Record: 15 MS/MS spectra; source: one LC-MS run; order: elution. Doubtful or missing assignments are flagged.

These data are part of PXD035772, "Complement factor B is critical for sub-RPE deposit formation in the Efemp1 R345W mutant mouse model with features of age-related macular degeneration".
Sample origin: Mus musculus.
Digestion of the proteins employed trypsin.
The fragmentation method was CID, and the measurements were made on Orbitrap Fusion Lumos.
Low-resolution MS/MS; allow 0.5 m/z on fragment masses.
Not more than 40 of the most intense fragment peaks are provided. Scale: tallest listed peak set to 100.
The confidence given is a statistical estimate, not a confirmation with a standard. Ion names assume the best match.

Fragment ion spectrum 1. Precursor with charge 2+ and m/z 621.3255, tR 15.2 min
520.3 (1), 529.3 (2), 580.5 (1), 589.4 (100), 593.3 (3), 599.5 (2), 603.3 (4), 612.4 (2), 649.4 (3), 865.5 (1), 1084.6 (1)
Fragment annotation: y(3) (520.3); y(4) (649.4); b(3) (593.3); prec-H2O²⁺ (612.4)
Possible identities:
1. (+229.16)-M(+15.99)TDESGK(+229.16) (confidence 0.85)
Theoretical neutral mass: 1240.6375 Da
Intensity explained: 8%
Measured neutral mass: 1240.636 Da

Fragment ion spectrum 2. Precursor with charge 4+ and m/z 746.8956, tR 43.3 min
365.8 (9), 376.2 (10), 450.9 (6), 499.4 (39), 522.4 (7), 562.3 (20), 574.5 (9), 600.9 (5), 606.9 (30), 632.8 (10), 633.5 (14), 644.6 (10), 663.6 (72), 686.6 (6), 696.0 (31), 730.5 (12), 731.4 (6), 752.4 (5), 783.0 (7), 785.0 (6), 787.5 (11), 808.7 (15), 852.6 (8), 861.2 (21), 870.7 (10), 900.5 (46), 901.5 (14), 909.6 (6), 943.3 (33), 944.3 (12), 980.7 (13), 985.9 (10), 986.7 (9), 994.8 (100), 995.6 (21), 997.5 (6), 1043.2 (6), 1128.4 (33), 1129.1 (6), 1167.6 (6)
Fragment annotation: y(1) (376.2); y(3) (562.3); y(5) (730.5); y(5)²⁺ (365.8); y(6) (787.5); y(7) (900.5); y(7)²⁺ (450.9); y(8) (997.5); y(8)²⁺ (499.4); y(11)²⁺ (632.8); b(14)²⁺ (783.0); b(16)²⁺ (861.2); b(16)³⁺ (574.5); b(17)²⁺ (909.6); b(17)³⁺ (606.9); b(18)³⁺ (644.6); b(19)²⁺ (994.8); b(19)³⁺ (663.6); b(20)²⁺ (1043.2); b(20)³⁺ (696.0); b(22)²⁺ (1128.4); b(22)³⁺ (752.4); b(24)³⁺ (808.7); b(26)³⁺ (870.7); b(3)-H2O (522.4); y(4) or b(11)²⁺ (633.5); y(5) isotope (731.4); y(7) isotope (901.5)
Possible identities:
1. (+229.16)-GPRGETGPAGRP(+15.99)GEVGPP(+15.99)GPP(+15.99)GPAGEK(+229.16) (confidence 0.65)
Measured neutral mass: 2983.553 Da

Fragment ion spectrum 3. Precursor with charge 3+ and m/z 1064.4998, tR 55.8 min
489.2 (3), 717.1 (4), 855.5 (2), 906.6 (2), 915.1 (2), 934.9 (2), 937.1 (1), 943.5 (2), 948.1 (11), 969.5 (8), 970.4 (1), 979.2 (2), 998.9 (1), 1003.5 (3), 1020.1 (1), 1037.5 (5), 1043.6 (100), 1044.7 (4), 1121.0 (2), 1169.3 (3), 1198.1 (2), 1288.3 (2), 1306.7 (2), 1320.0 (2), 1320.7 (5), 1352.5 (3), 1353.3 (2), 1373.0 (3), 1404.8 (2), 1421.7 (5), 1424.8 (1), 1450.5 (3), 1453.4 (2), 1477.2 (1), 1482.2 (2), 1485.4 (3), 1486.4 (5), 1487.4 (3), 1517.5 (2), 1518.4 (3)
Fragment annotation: y(5) (489.2); y(11) (1003.5); y(15)²⁺ (717.1); y(25)²⁺ (1169.3); y(28)²⁺ (1320.0); y(31)²⁺ (1453.4); y(31)³⁺ (969.5); b(27)²⁺ (1352.5); a(9) (1037.5)
Possible identities:
1. (+229.16)-GPP(+15.99)GPM(+15.99)GPP(+15.99)GLAGPP(+15.99)GESGREGSP(+15.99)GAEGSP(+15.99)GR (confidence 0.35)
Measured neutral mass: 3190.478 Da

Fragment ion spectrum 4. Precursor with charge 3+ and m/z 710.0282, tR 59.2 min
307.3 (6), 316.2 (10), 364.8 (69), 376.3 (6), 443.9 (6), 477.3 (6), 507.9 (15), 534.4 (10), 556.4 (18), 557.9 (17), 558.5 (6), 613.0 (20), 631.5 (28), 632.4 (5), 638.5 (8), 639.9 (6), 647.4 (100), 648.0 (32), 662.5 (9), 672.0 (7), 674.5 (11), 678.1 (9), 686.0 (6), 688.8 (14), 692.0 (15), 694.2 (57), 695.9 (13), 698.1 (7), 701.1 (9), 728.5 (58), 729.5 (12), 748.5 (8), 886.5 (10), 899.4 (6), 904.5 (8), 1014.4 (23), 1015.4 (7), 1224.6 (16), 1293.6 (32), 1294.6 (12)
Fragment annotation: y(1) (376.3); y(2) (477.3); y(3) (534.4); y(4) (647.4); y(6) (904.5); y(8)²⁺ (557.9); b(6) (899.4); b(7) (1014.4); b(7)²⁺ (507.9); b(8)²⁺ (556.4); b(9) (1224.6); b(9)²⁺ (613.0); y(6)-H2O (886.5); b(7) isotope (1015.4)
Possible identities:
1. (+229.16)-HSQTTDDPLC(+57.02)PP(+15.99)GTK(+229.16) (confidence 0.60)
2. (+229.16)-HSQTTDDP(+15.99)LC(+57.02)PPGTK(+229.16) (confidence 0.10)
3. (+229.16)-HSQTTDDPLC(+57.02)P(+15.99)PGTK(+229.16) (confidence 0.05)
Localization is not certain.
Measured neutral mass: 2127.063 Da

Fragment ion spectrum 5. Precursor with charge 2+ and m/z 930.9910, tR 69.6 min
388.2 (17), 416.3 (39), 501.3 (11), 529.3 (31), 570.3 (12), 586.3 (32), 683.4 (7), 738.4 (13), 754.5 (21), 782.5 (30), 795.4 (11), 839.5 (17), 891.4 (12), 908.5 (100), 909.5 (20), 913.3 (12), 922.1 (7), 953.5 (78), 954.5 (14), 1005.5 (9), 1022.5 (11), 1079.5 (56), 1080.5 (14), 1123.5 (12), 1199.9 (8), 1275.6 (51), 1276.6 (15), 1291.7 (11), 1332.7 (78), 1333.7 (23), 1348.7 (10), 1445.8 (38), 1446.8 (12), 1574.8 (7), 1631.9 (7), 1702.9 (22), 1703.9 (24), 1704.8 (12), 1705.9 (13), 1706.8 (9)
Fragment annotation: y(6) (570.3); y(8) (738.4); y(9) (795.4); y(10) (908.5); y(11) (1022.5); y(12) (1079.5); y(14) (1275.6); y(15) (1332.7); y(16) (1445.8); y(17) (1574.8); b(2) (416.3); b(3) (529.3); b(4) (586.3); b(5) (683.4); b(6) (782.5); b(7) (839.5); b(8) (953.5); b(10) (1123.5); b(12) (1291.7); b(13) (1348.7); y(10)-NH3 (891.4); y(11)-NH3 (1005.5); a(2) (388.2); a(3) (501.3); a(6) (754.5); prec-H2O²⁺ (922.1); y(10) isotope (909.5); b(8) isotope (954.5); y(12) isotope (1080.5); y(14) isotope (1276.6); y(15) isotope (1333.7); y(16) isotope (1446.8)
Possible identities:
1. (+229.16)-GELGPVGNP(+15.99)GPAGP(+15.99)AGPR (confidence 0.65)
2. (+229.16)-GELGPVGNP(+15.99)GPAGPAGP(+15.99)R (confidence 0.10)
Localization is not certain.
Measured neutral mass: 1859.967 Da

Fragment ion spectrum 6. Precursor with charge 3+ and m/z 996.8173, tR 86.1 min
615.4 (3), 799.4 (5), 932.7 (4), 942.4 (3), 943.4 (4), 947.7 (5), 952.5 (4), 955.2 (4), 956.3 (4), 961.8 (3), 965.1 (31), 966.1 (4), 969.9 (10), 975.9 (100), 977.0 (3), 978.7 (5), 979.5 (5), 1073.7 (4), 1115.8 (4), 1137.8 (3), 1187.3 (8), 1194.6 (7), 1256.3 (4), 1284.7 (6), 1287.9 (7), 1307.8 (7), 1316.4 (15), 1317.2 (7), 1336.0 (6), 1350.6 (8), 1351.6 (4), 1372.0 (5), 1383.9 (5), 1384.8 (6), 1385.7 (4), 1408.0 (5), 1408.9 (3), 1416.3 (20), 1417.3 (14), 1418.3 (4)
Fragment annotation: nothing assigned
Possible identities: no peptide assigned
Measured neutral mass: 2987.430 Da

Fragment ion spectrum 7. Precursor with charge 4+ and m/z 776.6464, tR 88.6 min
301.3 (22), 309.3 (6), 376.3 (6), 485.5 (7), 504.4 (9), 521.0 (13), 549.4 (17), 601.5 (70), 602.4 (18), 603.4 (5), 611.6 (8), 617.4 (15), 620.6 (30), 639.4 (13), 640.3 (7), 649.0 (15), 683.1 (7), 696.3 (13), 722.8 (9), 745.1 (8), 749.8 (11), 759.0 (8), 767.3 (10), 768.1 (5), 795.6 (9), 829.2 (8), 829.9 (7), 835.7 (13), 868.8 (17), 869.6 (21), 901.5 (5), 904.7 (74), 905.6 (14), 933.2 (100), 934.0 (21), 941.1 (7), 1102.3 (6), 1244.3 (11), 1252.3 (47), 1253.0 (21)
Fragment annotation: y(1) (376.3); y(3) (504.4); y(4) (601.5); y(4)²⁺ (301.3); y(7) (901.5); y(11)²⁺ (620.6); y(12)²⁺ (649.0); b(8)²⁺ (485.5); b(9)²⁺ (521.0); b(10)²⁺ (549.4); b(13)²⁺ (683.1); b(15)²⁺ (767.3); b(16)²⁺ (795.6); b(17)²⁺ (868.8); b(18)²⁺ (904.7); b(19)²⁺ (933.2); b(23)²⁺ (1102.3); b(26)²⁺ (1252.3); y(4) isotope (602.4)
Possible identities:
1. (+229.16)-GAPGDRGEAGPP(+15.99)GPAGFAGPP(+15.99)GADGQPGAK(+229.16) (confidence 0.30)
Measured neutral mass: 3102.556 Da

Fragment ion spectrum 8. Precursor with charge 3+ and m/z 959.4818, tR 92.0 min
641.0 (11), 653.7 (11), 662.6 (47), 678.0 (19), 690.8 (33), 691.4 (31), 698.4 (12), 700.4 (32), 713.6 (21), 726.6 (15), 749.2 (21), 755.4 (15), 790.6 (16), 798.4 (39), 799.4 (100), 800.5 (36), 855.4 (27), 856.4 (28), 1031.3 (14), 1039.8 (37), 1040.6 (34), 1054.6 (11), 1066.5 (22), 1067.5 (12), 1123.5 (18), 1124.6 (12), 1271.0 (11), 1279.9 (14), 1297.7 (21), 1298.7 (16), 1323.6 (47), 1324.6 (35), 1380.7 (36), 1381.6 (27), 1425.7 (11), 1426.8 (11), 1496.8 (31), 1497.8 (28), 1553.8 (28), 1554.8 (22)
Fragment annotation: y(8) (798.4); y(9) (855.4); y(11) (1066.5); y(12) (1123.5); y(14) (1323.6); y(14)²⁺ (662.6); y(15) (1380.7); y(15)²⁺ (690.8); y(16)²⁺ (726.6); y(18)²⁺ (790.6); b(5) (700.4); b(6) (799.4); b(7) (856.4); b(9) (1054.6); b(12) (1297.7); b(13)²⁺ (678.0); b(14) (1425.7); b(14)²⁺ (713.6); b(15) (1496.8); b(15)²⁺ (749.2); b(16) (1553.8); b(27)²⁺ (1279.9); y(24)²⁺ or b(22)²⁺ (1039.8); b(6) isotope (800.5); y(11) isotope (1067.5); y(12) isotope (1124.6); b(12) isotope (1298.7); y(14) isotope (1324.6); y(15) isotope (1381.6); b(14) isotope (1426.8); b(15) isotope (1497.8); b(16) isotope (1554.8)
Possible identities:
1. (+229.16)-GENGIVGPTGSVGAAGP(+15.99)SGPNGP(+15.99)P(+15.99)GPVGSR (confidence 0.20)
2. (+229.16)-GENGIVGPTGSVGAAGP(+15.99)SGPNGPP(+15.99)GP(+15.99)VGSR (confidence 0.20)
Localization is not certain.
Measured neutral mass: 2875.424 Da

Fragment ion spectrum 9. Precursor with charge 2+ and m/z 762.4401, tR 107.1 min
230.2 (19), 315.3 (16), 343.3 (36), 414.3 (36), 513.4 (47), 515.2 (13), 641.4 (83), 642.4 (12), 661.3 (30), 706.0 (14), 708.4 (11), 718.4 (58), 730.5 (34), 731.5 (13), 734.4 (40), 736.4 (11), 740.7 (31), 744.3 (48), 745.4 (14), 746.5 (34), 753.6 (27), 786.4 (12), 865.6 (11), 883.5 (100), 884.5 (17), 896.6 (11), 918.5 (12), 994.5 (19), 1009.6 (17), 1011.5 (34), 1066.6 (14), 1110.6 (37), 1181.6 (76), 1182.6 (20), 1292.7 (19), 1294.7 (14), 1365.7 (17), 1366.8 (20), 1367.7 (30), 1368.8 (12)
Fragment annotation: y(5) (515.2); y(8) (786.4); y(9) (883.5); y(10) (1011.5); y(11) (1110.6); y(12) (1181.6); b(1) (343.3); b(2) (414.3); b(3) (513.4); b(4) (641.4); b(7) (896.6); b(8) (1009.6); b(9) (1066.6); b(11) (1292.7); y(10)-NH3 (994.5); a(1) (315.3); prec-H2O²⁺ (753.6); b(4) isotope (642.4); y(9) isotope (884.5); y(12) isotope (1182.6)
Possible identities:
1. (+229.16)-IAVQPGTLGPQ(+0.98)GR (confidence 0.98)
Theoretical neutral mass: 1522.8670 Da
Intensity explained: 58%
Measured neutral mass: 1522.866 Da

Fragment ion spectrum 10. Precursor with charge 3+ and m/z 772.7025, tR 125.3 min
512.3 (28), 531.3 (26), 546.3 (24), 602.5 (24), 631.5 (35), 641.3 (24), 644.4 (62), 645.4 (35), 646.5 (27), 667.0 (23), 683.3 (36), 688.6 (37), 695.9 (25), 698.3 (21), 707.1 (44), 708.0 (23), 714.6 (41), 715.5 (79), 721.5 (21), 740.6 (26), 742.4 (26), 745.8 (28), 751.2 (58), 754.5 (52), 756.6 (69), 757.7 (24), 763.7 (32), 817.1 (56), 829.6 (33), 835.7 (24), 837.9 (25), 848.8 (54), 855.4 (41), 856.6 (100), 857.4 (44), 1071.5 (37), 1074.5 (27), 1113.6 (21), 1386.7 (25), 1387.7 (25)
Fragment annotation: y(4) (512.3); y(5) (641.3); y(6) (754.5); y(8) (1074.5); y(9)²⁺ (602.5); y(10)²⁺ (667.0); b(3) (531.3); b(5) (756.6); b(6) (855.4); b(8) (1113.6); b(16)²⁺ (1071.5); b(12)-H2O²⁺ (829.6); b(5) isotope (757.7)
Possible identities:
1. (+229.16)-PFGPQVEEEC(+57.02)C(+57.02)LETHVR (confidence 0.99)
Theoretical neutral mass: 2315.0877 Da
Intensity explained: 29%
Measured neutral mass: 2315.086 Da

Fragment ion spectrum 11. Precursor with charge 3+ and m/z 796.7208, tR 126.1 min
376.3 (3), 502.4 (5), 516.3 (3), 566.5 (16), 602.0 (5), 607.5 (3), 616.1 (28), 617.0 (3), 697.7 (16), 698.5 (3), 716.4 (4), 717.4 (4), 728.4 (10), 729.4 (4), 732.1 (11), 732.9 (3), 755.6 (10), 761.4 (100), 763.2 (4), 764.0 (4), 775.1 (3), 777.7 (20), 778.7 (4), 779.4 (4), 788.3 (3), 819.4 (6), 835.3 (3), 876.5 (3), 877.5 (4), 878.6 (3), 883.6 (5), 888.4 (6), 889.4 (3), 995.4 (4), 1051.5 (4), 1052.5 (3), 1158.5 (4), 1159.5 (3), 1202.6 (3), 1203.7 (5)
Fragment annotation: y(1) (376.3); y(5) (835.3); y(6) (995.4); y(7) (1158.5); y(12)²⁺ (883.6); b(6)²⁺ (502.4); b(7)²⁺ (566.5); b(8)²⁺ (616.1); b(9)²⁺ (697.7); b(10)²⁺ (777.7); y(7) isotope (1159.5)
Possible identities:
1. (+229.16)-FVFHNEQVYC(+57.02)P(+15.99)DC(+57.02)AK(+229.16) (confidence 0.75)
Measured neutral mass: 2387.141 Da

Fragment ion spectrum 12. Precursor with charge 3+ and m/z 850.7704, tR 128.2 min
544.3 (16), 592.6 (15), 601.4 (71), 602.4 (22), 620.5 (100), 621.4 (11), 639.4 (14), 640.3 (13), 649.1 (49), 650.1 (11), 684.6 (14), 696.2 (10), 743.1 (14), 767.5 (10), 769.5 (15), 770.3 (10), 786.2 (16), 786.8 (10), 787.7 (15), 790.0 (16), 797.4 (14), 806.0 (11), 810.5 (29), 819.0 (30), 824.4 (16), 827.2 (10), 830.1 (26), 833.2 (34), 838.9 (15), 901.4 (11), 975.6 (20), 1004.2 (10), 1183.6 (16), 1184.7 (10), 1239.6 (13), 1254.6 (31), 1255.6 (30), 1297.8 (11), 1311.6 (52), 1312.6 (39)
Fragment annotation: y(4) (601.4); y(7) (901.4); y(11) (1239.6); y(11)²⁺ (620.5); y(12)²⁺ (649.1); y(13)²⁺ (684.6); y(15)²⁺ (786.8); y(20)²⁺ (1004.2); b(4) (544.3); b(11) (1183.6); b(12) (1254.6); b(13) (1311.6); b(16)²⁺ (790.0); b(20)²⁺ (975.6); y(4) isotope (602.4); b(11) isotope (1184.7); b(12) isotope (1255.6); b(13) isotope (1312.6)
Possible identities:
1. (+229.16)-GEAGPP(+15.99)GPAGFAGPP(+15.99)GADGQPGAK(+229.16) (confidence 0.30)
Measured neutral mass: 2549.289 Da

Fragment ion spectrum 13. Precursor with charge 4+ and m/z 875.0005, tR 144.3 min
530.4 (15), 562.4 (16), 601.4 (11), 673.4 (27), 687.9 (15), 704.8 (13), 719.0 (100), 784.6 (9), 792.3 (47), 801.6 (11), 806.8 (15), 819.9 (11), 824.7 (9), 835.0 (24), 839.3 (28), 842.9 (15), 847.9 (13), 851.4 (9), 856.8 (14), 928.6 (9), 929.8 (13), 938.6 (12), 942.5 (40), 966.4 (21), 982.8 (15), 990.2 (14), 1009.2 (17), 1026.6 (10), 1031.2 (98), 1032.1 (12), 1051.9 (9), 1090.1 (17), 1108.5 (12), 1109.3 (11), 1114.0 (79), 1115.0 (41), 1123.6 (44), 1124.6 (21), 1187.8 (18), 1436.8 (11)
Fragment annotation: y(3) (530.4); y(4) (601.4); y(6) (801.6); y(9) (1026.6); y(10) (1123.6); y(10)²⁺ (562.4); y(13)²⁺ (819.9); y(16)²⁺ (982.8); y(17)²⁺ (1031.2); y(17)³⁺ (687.9); y(22)³⁺ (942.5); y(25)³⁺ (1051.9); b(4) (673.4); b(9) (1436.8); b(9)²⁺ (719.0); b(16)²⁺ (1187.8); b(16)³⁺ (792.3); b(17)³⁺ (824.7); b(22)³⁺ (966.4); b(23)³⁺ (990.2); y(12)²⁺ or y(6)-NH3 (784.6); y(8) or b(13)²⁺ (929.8); b(15)²⁺ or b(24)³⁺ (1009.2); y(10) isotope (1124.6)
Possible identities:
1. (+229.16)-DVNDTASFK(+229.16)PPEVASK(+229.16)PPGASLAGPK(+229.16) (confidence 0.99)
Theoretical neutral mass: 3495.9749 Da
Intensity explained: 65%
Measured neutral mass: 3495.973 Da

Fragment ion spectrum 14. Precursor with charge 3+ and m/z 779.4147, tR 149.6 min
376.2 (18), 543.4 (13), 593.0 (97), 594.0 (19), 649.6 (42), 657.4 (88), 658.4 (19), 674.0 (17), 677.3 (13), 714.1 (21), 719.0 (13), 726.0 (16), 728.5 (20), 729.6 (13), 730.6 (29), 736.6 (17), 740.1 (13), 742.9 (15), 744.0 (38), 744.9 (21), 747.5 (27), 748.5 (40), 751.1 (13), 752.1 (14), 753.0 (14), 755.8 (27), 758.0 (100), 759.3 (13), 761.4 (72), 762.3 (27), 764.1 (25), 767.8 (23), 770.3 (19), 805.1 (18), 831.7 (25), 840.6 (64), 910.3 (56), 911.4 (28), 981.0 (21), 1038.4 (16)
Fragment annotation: y(8) (910.3); y(9) (1038.4); b(3) (543.4); b(10)²⁺ (593.0); b(11)²⁺ (649.6); b(13)-H2O²⁺ (753.0); y(8) isotope (911.4)
Possible identities:
1. (+229.16)-VLTGTGNVNVIQPDYAM(+15.99)AAR via the M+1 peak (confidence 0.45)
2. (+229.16)-VLTGTGNVNVIQP(+15.99)DYAMAAR via the M+1 peak (confidence 0.15)
Localization is not certain.
Measured neutral mass: 2335.222 Da (M+1 peak)

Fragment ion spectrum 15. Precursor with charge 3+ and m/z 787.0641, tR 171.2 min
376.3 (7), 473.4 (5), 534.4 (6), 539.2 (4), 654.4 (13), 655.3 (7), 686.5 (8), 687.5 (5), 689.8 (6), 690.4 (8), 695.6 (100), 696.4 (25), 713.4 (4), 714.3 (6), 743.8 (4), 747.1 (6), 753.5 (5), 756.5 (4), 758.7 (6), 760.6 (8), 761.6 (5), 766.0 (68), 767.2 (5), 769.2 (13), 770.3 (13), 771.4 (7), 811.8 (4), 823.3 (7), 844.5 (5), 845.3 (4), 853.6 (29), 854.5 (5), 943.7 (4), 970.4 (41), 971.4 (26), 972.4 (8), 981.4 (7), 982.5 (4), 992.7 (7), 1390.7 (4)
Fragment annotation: y(1) (376.3); y(2) (539.2); y(3) (654.4); y(4) (753.5); y(7) (981.4); y(11)²⁺ (695.6); y(12)²⁺ (769.2); b(5) (823.3); b(6) (970.4); b(10)²⁺ (689.8); b(14)²⁺ (853.6); y(11)-H2O²⁺ (686.5); b(14)-H2O²⁺ (844.5); y(3) isotope (655.3); b(6) isotope (971.4); y(7) isotope (982.5)
Possible identities:
1. (+229.16)-NM(+15.99)W(+3.99)AAFPPDVGGNVDYK(+229.16) (confidence 0.35)
Measured neutral mass: 2358.170 Da